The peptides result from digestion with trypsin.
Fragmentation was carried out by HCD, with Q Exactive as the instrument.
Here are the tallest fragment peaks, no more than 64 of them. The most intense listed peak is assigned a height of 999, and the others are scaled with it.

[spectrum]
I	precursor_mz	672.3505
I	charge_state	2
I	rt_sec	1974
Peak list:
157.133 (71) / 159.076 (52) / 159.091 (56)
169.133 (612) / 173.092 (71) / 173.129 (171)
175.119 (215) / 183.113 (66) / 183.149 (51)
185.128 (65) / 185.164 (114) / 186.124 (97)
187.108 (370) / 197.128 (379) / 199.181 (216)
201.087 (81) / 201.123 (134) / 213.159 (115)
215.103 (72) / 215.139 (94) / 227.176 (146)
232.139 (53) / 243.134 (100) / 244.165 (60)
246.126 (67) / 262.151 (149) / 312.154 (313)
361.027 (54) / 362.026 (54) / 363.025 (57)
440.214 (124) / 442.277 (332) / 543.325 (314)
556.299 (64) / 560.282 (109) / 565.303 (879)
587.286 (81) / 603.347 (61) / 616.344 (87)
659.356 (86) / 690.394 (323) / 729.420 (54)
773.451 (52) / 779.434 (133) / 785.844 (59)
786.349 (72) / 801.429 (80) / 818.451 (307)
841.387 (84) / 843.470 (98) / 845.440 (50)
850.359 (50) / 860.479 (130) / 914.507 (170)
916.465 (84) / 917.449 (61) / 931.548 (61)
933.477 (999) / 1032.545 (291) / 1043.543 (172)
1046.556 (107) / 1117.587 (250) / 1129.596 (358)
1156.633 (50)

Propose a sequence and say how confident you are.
{"DVPVDQFTPLGR": "99%"}

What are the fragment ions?
175.119 = y1, 232.139 = y2, 442.277 = y4, 543.325 = y5, 690.394 = y6, 818.451 = y7, 933.477 = y8, 1032.545 = y9, 1129.596 = y10, 565.303 = y10(2+), 215.103 = b2, 312.154 = b3, 801.429 = y7-NH3, 556.299 = y10-H2O(2+), 187.108 = a2, 169.133 = internal-VP-CO, 197.128 = internal-VP, 440.214 = internal-PVDQ, 587.286 = internal-PVDQF

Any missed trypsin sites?
There are none.

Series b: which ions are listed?
b2 and b3.